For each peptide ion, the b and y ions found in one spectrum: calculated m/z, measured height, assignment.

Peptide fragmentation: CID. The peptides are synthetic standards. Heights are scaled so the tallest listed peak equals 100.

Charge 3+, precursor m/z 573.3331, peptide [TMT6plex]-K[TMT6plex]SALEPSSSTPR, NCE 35
1. 175.119=2 y1
2. 272.172=4 y2
3. 294.218=4 b1^2
4. 337.734=14 b2^2
5. 366.188=6 y7^2
6. 373.219=20 y3
7. 429.794=17 b4^2
8. 430.709=7 y8^2
9. 460.251=3 y4
10. 487.251=4 y9^2
11. 494.316=100 b5^2
12. 522.770=2 y10^2
13. 542.842=11 b6^2
14. 547.283=13 y5
15. 566.286=4 y11^2
16. 586.358=5 b7^2
17. 587.428=3 b1
18. 629.874=5 b8^2
19. 634.315=6 y6
20. 673.390=7 b9^2
21. 674.460=3 b2
22. 723.914=12 b10^2
23. 731.368=40 y7
24. 745.497=5 b3
25. 772.440=9 b11^2
26. 858.581=2 b4
27. 860.411=6 y8
28. 973.495=4 y9
29. 987.624=6 b5
30. 1044.532=1 y10
31. 1131.564=2 y11

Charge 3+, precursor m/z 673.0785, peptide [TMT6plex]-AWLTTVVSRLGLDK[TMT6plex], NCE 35
1. 301.207=10 b1
2. 331.208=1 y4^2
3. 376.276=50 y1
4. 465.800=2 y6^2
5. 487.287=11 b2
6. 491.303=12 y2
7. 509.316=3 y7^2
8. 558.851=4 y8^2
9. 600.371=12 b3
10. 604.387=9 y3
11. 608.385=8 y9^2
12. 622.372=21 b9^2
13. 658.909=30 y10^2
14. 661.408=21 y4
15. 678.914=1 b10^2
16. 701.418=7 b4
17. 707.424=3 b11^2
18. 709.432=21 y11^2
19. 763.966=8 b12^2
20. 765.974=21 y12^2
21. 774.492=21 y5
22. 802.466=8 b5
23. 821.480=100 b13^2
24. 859.014=45 y13^2
25. 901.534=11 b6
26. 930.593=57 y6
27. 1000.603=9 b7
28. 1017.625=1 y7
29. 1087.635=3 b8
30. 1116.694=2 y8
31. 1417.858=1 y11

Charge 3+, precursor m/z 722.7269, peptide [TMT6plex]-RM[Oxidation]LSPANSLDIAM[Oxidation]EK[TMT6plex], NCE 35
1. 376.276=21 y1
2. 476.255=5 y6^2
3. 505.318=26 y2
4. 508.281=5 b7^2
5. 551.797=5 b8^2
6. 608.339=11 b9^2
7. 633.334=68 y9^2
8. 652.354=32 y3
9. 665.853=100 b10^2
10. 757.914=53 b12^2
11. 831.431=16 b13^2
12. 836.475=32 y5
13. 895.953=16 b14^2
14. 951.502=16 y6

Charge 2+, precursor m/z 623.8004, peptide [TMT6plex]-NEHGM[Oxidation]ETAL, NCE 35
1. 334.172=5 b4^2
2. 344.213=2 b1
3. 407.689=18 b5^2
4. 433.229=2 y4
5. 472.211=60 b6^2
6. 473.256=11 b2
7. 522.734=100 b7^2
8. 558.253=100 b8^2
9. 580.265=4 y5
10. 610.315=29 b3
11. 637.286=2 y6
12. 667.336=9 b4
13. 774.345=4 y7
14. 814.372=9 b5
15. 943.414=5 b6

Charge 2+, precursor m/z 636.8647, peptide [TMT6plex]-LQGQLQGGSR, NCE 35
1. 262.151=3 y2
2. 319.172=3 y3
3. 343.254=61 b1
4. 376.194=25 y4
5. 401.712=4 y8^2
6. 465.741=2 y9^2
7. 471.313=55 b2
8. 504.252=20 y5
9. 528.334=21 b3
10. 617.337=25 y6
11. 656.393=62 b4
12. 745.395=13 y7
13. 769.477=59 b5
14. 802.417=73 y8
15. 897.536=70 b6
16. 930.475=100 y9
17. 954.557=20 b7
18. 1011.578=15 b8
19. 1098.610=32 b9

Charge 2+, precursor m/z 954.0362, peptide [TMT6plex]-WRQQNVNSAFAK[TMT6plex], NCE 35
1. 376.276=100 y1
2. 416.250=9 b1
3. 447.313=71 y2
4. 521.293=2 b6^2
5. 572.351=21 b2
6. 578.315=6 b7^2
7. 594.381=67 y3
8. 604.335=3 y9^2
9. 621.831=14 b8^2
10. 657.349=14 b9^2
11. 665.418=41 y4
12. 700.409=9 b3
13. 730.883=36 b10^2
14. 746.415=20 y11^2
15. 752.450=62 y5
16. 766.402=47 b11^2
17. 828.468=23 b4
18. 866.493=79 y6
19. 942.511=15 b5
20. 965.562=17 y7
21. 1041.579=21 b6
22. 1079.605=30 y8
23. 1155.622=56 b7
24. 1207.663=18 y9
25. 1242.654=20 b8
26. 1313.691=58 b9
27. 1335.722=47 y10
28. 1460.760=52 b10
29. 1491.823=14 y11
30. 1531.797=92 b11

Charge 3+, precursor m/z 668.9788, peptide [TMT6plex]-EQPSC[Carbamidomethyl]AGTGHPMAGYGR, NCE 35
1. 359.213=3 b1
2. 376.181=7 y7^2
3. 444.711=6 y8^2
4. 452.225=6 y4
5. 473.222=4 y9^2
6. 487.271=14 b2
7. 523.262=11 y5
8. 523.745=4 y10^2
9. 552.256=8 y11^2
10. 584.324=6 b3
11. 587.775=6 y12^2
12. 627.790=48 b10^2
13. 654.303=18 y6
14. 667.790=1 y13^2
15. 676.317=3 b11^2
16. 741.837=8 b12^2
17. 751.356=100 y7
18. 759.832=2 y15^2
19. 777.356=3 b13^2
20. 823.862=1 y16^2
21. 831.387=8 b5
22. 887.398=4 b15^2
23. 888.414=5 y8
24. 902.424=5 b6
25. 915.909=8 b16^2
26. 945.436=10 y9
27. 959.445=2 b7
28. 1060.493=8 b8
29. 1103.505=4 y11
30. 1117.515=23 b9
31. 1174.542=2 y12
32. 1254.573=2 b10

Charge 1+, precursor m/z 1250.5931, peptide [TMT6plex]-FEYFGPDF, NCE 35
1. 377.239=3 b1
2. 506.281=23 b2
3. 582.256=1 y5
4. 669.345=34 b3
5. 745.319=1 y6
6. 816.413=45 b4
7. 873.434=39 b5
8. 874.362=3 y7
9. 970.487=2 b6
10. 1085.514=100 b7

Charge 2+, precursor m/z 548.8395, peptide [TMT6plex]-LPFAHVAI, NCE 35
1. 343.254=2 b1
2. 398.239=100 b5^2
3. 439.266=2 y4
4. 447.774=87 b6^2
5. 483.292=70 b7^2
6. 510.303=1 y5
7. 587.375=2 b3
8. 658.413=18 b4
9. 754.425=2 y7
10. 795.471=6 b5

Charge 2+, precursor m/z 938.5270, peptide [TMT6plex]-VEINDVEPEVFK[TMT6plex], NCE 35
1. 329.239=9 b1
2. 376.276=14 y1
3. 458.281=27 b2
4. 523.344=20 y2
5. 571.365=15 b3
6. 622.413=18 y3
7. 685.408=11 b4
8. 751.455=2 y4
9. 800.435=83 b5
10. 848.508=100 y5
11. 899.504=24 b6
12. 977.551=18 y6
13. 1028.546=68 b7
14. 1076.619=49 y7
15. 1191.646=11 y8
16. 1254.641=11 b9
17. 1305.689=18 y9
18. 1353.710=10 b10
19. 1418.773=10 y10
20. 1500.778=7 b11
21. 1547.815=10 y11

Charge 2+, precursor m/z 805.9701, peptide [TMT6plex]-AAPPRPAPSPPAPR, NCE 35
1. 272.172=6 y2
2. 301.207=50 b1
3. 343.209=3 y3
4. 372.244=100 b2
5. 440.262=6 y4
6. 445.248=6 y9^2
7. 469.297=6 b3
8. 494.301=3 b8^2
9. 523.299=6 y10^2
10. 537.314=75 y5
11. 571.825=6 y11^2
12. 586.343=11 b10^2
13. 620.352=78 y12^2
14. 634.869=14 b11^2
15. 655.870=31 y13^2
16. 670.388=61 b12^2
17. 718.914=39 b13^2
18. 721.399=33 y7
19. 722.451=53 b5
20. 889.489=97 y9
21. 890.541=56 b7
22. 1045.590=6 y10
23. 1074.626=47 b9
24. 1142.643=6 y11
25. 1239.696=19 y12
26. 1310.733=8 y13
27. 1339.768=50 b12
28. 1436.821=31 b13

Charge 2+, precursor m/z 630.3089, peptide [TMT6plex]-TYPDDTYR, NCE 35
1. 331.218=11 b1
2. 338.182=3 y2
3. 439.230=91 y3
4. 494.281=21 b2
5. 554.257=73 y4
6. 669.284=1 y5
7. 706.361=75 b4
8. 766.337=21 y6
9. 821.388=100 b5
10. 922.436=16 b6
11. 929.400=14 y7
12. 1085.499=16 b7

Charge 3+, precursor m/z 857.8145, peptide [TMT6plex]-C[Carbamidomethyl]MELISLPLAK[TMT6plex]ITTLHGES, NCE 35
1. 390.201=4 b1
2. 429.173=27 y4
3. 521.241=7 b2
4. 542.257=13 y5
5. 607.851=5 y9^2
6. 643.305=20 y6
7. 650.284=27 b3
8. 699.911=7 y11^2
9. 744.352=60 y7
10. 748.438=45 y12^2
11. 763.368=40 b4
12. 804.980=36 y13^2
13. 876.452=24 b5
14. 905.038=5 y15^2
15. 914.546=45 b12^2
16. 961.580=5 y16^2
17. 963.484=51 b6
18. 965.070=58 b13^2
19. 1015.593=67 b14^2
20. 1026.101=4 y17^2
21. 1072.135=100 b15^2
22. 1076.568=24 b7
23. 1091.621=5 y18^2
24. 1140.665=7 b16^2
25. 1169.176=2 b17^2
26. 1214.694=9 y9
27. 1285.731=5 y10
28. 1286.705=5 b9
29. 1357.742=2 b10
30. 1398.815=2 y11
31. 1495.868=15 y12